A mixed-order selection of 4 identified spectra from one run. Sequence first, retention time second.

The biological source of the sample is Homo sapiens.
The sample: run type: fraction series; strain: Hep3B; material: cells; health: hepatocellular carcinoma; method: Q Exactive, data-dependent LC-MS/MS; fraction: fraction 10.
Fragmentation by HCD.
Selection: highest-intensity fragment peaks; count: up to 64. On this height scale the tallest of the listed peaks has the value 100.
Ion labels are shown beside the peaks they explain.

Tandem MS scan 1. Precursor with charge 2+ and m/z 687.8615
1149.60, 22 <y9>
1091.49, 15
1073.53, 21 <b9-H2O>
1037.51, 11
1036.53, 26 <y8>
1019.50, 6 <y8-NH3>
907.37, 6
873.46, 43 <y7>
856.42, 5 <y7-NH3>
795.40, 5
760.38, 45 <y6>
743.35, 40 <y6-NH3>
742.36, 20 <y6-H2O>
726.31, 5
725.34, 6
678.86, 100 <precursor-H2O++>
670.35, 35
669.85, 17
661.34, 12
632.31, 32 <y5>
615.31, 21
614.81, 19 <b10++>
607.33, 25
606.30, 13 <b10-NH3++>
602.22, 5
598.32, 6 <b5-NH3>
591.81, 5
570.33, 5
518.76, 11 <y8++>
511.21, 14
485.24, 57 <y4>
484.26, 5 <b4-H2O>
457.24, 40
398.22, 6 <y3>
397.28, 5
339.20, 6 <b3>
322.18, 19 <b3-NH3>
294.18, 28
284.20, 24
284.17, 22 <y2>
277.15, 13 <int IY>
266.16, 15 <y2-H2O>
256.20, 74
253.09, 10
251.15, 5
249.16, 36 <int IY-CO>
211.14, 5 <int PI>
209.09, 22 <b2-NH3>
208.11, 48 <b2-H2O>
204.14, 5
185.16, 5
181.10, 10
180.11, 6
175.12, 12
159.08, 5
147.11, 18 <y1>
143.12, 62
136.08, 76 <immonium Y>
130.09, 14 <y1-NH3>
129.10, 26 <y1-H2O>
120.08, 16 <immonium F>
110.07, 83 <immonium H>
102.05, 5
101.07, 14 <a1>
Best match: QPIYIQFSNHK - confident
RT: 26.0 min

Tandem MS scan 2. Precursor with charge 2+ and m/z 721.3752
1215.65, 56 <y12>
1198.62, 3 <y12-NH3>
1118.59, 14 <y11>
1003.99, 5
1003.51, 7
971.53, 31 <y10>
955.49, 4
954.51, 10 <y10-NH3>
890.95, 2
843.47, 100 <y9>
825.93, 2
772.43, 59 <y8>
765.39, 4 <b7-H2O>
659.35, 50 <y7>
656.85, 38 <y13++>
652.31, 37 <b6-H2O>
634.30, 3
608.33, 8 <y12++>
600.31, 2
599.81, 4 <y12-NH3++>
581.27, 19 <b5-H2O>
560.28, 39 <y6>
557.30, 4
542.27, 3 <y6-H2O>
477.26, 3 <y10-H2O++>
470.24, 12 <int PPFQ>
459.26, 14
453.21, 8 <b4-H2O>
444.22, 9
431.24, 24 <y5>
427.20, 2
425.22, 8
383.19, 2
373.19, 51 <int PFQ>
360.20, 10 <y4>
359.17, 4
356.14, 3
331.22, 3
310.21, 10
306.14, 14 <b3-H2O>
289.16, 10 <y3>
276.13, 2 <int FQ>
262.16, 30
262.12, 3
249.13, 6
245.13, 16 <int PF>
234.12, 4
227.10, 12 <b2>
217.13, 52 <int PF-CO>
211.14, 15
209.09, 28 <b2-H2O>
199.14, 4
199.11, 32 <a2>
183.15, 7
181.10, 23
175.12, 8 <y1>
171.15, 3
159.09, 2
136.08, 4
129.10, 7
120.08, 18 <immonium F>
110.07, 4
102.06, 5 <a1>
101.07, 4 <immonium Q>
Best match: EPPFQALVEAAGGR - confident
RT: 43.1 min

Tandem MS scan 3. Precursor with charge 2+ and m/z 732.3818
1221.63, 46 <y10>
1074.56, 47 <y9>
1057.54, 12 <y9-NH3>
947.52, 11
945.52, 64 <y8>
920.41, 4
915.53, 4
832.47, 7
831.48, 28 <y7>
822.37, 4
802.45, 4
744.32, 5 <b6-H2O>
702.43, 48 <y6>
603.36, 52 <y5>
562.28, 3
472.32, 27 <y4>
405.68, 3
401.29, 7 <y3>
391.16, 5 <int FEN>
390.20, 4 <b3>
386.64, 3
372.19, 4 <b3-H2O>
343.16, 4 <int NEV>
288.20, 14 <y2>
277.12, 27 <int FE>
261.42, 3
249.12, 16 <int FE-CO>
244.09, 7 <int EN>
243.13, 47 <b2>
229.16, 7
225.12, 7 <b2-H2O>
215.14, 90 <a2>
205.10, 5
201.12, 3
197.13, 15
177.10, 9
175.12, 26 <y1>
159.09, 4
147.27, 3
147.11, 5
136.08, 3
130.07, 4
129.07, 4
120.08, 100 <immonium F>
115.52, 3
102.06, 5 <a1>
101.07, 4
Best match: EIFENEVMALLR - confident
RT: 52.8 min

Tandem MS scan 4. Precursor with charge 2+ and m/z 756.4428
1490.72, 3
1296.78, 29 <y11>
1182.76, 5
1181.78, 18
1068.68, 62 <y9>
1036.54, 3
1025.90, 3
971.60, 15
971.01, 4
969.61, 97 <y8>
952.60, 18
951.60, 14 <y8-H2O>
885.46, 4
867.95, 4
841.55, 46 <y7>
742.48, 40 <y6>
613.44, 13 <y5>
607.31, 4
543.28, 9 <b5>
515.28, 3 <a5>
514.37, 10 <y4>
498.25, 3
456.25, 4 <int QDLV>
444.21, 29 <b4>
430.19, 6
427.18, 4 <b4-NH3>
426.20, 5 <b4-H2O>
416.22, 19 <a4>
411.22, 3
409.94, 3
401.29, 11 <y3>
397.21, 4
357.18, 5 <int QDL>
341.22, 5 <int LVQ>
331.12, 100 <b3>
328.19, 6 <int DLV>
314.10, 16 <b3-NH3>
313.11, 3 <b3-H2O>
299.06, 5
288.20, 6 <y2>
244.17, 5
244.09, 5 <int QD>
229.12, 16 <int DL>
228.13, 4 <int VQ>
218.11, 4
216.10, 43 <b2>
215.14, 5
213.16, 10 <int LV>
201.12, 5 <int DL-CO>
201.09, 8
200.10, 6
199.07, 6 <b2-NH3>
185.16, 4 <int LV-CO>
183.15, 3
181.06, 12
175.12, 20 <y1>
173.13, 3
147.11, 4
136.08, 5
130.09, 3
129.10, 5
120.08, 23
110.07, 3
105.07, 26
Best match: SQDLVQVEVLLLR - confident
RT: 49.1 min